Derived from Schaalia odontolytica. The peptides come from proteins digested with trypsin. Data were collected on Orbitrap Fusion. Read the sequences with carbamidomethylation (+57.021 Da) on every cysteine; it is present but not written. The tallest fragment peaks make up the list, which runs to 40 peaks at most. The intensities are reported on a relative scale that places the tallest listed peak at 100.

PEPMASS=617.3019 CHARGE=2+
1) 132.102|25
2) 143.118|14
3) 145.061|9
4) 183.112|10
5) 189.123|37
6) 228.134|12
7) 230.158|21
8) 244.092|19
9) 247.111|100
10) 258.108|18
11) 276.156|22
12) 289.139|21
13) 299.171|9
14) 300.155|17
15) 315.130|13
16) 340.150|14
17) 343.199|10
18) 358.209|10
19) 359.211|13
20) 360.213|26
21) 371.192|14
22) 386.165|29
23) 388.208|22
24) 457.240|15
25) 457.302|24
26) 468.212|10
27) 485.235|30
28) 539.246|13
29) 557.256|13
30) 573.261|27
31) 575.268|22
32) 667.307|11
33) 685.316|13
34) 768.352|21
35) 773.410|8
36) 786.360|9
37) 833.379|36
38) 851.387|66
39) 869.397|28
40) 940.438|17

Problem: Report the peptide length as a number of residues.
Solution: Residues: 12.

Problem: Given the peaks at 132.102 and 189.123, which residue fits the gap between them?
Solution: Spacing 57.021 -> glycine (G), residue mass 57.021.

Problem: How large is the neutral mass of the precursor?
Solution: (m/z − 1.00728) × 2 = 1232.589 Da.

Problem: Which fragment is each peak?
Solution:
y1: 132.102
y2: 189.123
y3: 276.156
b2: 228.134
b5: 557.256
b6: 685.316
b7: 786.360
b3-NH3: 340.150
b5-H2O: 539.246
b6-H2O: 667.307
b7-H2O: 768.352
b8-H2O: 869.397
b9-H2O: 940.438
VEA internal: 300.155

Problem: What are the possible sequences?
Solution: {"QVEAEQTTASGL": "99%"}